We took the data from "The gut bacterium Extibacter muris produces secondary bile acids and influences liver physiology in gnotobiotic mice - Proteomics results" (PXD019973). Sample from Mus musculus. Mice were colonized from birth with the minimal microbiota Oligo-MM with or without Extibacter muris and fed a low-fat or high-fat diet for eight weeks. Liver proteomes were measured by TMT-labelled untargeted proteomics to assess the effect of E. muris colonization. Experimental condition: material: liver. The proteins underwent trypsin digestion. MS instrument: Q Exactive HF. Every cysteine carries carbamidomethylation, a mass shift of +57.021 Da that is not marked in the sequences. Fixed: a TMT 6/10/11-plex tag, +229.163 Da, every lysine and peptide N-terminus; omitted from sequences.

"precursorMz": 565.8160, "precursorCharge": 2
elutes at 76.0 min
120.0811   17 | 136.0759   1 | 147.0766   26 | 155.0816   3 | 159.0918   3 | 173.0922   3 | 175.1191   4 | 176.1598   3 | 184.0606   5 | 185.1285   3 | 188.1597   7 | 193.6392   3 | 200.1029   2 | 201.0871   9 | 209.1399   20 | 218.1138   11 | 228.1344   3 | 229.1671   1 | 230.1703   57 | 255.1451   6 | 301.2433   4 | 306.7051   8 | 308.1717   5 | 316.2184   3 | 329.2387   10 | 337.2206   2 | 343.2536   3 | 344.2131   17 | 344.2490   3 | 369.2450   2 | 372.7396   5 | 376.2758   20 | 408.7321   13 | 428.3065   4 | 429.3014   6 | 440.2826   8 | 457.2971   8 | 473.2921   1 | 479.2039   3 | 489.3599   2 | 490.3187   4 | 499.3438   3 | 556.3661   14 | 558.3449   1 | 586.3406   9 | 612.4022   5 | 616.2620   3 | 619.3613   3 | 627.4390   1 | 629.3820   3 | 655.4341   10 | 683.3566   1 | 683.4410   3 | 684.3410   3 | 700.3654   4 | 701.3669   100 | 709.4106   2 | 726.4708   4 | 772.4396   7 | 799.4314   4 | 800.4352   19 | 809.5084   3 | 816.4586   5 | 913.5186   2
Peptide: NIEDVIAQ, almost certain
Formula: C46[13C]4H84N11[15N]O17 | Precursor error: -0.7 ppm | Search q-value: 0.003 | Observed mass: 1129.617 Da | Termini: one end was not made by the enzyme
Labelled peaks: y1 = 147.0766; IA internal = 185.1285; y2-H2O = 200.1029; y2-NH3 = 201.0871; y2 = 218.1138; cleaved tag = 230.1703; a1 = 316.2184; b1 = 344.2131; a2 = 429.3014; b2 = 457.2971; a3 = 558.3449; b3 = 586.3406; b4-H2O = 683.3566; b4-NH3 = 684.3410; b4 = 701.3669; a5 = 772.4396; b5 = 800.4352; b6 = 913.5186